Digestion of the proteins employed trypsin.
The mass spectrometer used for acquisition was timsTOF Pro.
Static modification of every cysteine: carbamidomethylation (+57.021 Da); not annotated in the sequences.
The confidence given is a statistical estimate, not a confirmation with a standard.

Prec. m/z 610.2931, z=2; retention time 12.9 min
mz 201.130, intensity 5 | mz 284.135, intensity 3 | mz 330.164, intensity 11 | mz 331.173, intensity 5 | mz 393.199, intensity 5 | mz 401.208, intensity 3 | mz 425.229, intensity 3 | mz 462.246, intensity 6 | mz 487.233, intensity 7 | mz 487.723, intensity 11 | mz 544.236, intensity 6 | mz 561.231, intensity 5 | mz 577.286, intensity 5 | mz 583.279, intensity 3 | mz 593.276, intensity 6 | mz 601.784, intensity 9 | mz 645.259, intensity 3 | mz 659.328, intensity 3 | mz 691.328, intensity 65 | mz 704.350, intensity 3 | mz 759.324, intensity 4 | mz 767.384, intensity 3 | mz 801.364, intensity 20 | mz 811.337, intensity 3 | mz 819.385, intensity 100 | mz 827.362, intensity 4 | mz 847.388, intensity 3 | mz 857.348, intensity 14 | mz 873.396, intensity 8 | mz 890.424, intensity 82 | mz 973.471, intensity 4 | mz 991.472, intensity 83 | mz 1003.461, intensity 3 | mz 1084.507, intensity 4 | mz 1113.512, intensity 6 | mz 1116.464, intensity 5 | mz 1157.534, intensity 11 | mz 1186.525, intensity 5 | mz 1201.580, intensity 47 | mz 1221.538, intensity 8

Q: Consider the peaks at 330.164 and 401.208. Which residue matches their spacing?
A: It works out to 71.044, which fits alanine (A) (residue mass 71.037).

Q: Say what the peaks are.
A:
| m/z | ion |
|---|---|
| 819.385 | y7 |
| 991.472 | y9 |
| 890.424 | y8 |
| 691.328 | y6 |
| 330.164 | b3 |
| 487.723 | y9-NH3^2 |
| 601.784 | prec-NH3^2 |
| 873.396 | y8-NH3 |
| 487.233 | y9-H2O^2 |
| 577.286 | y5 |
| 973.471 | y9-H2O |
| 401.208 | b4 |

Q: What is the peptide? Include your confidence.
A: DLTAQNDDSIK, very high, 99%

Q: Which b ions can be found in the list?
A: b3 and b4.

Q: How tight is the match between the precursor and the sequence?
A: Theory gives m/z 610.2937; the error is then -1.0 ppm.

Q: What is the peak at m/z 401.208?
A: At m/z 401.208 the ion is b4, which denotes the first 4 residues (DLTA), charge 1+.